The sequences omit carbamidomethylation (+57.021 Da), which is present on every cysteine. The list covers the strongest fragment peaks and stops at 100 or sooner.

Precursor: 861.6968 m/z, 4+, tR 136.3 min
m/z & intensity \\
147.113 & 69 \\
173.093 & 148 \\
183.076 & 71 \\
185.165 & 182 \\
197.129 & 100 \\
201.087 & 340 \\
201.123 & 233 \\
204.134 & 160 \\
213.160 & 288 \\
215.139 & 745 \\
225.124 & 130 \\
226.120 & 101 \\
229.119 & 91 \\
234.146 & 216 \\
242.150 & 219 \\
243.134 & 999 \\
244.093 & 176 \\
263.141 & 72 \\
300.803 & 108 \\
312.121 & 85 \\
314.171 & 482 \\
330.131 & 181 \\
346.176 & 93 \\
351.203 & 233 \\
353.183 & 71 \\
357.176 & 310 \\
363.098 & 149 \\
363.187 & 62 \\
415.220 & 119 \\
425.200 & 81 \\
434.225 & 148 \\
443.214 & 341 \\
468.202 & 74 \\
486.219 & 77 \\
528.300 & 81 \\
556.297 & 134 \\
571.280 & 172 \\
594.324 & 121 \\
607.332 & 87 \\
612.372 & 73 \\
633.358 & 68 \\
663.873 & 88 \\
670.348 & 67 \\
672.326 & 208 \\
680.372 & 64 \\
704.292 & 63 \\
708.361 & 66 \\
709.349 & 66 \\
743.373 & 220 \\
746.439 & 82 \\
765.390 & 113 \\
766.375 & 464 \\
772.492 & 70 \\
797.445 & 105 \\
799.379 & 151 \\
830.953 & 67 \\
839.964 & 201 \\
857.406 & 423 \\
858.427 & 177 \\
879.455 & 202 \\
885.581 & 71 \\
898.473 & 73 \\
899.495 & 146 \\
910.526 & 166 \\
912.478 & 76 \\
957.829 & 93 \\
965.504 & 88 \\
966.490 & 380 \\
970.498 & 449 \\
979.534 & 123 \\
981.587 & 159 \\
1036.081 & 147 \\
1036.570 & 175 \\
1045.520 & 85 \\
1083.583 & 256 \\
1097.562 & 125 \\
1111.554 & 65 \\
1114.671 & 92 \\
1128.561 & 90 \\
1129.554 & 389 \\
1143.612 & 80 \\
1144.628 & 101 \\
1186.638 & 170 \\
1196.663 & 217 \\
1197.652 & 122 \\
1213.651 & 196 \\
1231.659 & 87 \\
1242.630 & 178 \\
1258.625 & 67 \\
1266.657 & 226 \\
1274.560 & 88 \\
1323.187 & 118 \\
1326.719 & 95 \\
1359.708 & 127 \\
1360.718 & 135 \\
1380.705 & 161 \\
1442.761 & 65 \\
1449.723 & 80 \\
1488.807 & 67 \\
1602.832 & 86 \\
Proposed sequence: IEAELQDICSDVLELLDKYLILNATHAESK 0.99
Elemental formula: C151H247N37O52S
Theoretical neutral mass: 3442.7542 Da
Precursor mass error: +1.1 ppm
Explained intensity: 60%
Bonds covered: 24 of 29
Protein match: 14-3-3 protein beta/alpha (Ywhab, P35213)
Residues: 88-117
Precursor neutral mass: 3442.758 Da
Residues the ladder does not order: I1-E2, S10-D11, E14-L16, D17-K18
Peak identities: 243.134 is b2+ | 215.139 is a2+ | 314.171 is b3+ | 970.498 is y9+ | 857.406 is y8+ | 443.214 is b4+ | 201.087 is int EA | 357.176 is int LQD | 213.160 is int VL | 1083.583 is y10+ | 201.123 is int DI-CO | 1266.657 is y22++ | 743.373 is y7+ | 242.150 is int LQ | 1196.663 is y11+ | 234.146 is y2+ | 672.326 is y6+ | 185.165 is int VL-CO | 330.131 is int EAE | 244.093 is int QD | 571.280 is y5+ | 1186.638 is y21++ | 1380.705 is y24++ | 799.379 is b7+ | 363.098 is int CSD | 173.093 is y3-H2O++ | 434.225 is y4+ | 1036.081 is y18++ | 1360.718 is y12+ isotope | 556.297 is b5+ | 225.124 is b2-H2O+ | 1359.708 is y12+ | 979.534 is y17++ | 415.220 is a4+ | 1323.187 is y23++ | 229.119 is int DI | 1274.560 is b11+ | 1602.832 is y14+ | 312.121 is int EAE-H2O | 528.300 is a5+ | 425.200 is b4-H2O+ | 486.219 is int ELQD | 912.478 is b8+ | 183.076 is int EA-H2O | 147.113 is y1+ | 680.372 is y12++ | 363.187 is y3+

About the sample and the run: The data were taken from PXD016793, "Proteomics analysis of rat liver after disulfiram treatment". The sample was taken from Rattus norvegicus. Sample conditions: strain: Sprague-Dawley; material: liver; treatment: none (standard diet alone); dose: 0 mg/kg body weight; medium: standard diet; time: 12 weeks. Protease for the digest: trypsin. Acquisition details: instrument Q Exactive, fragmentation HCD.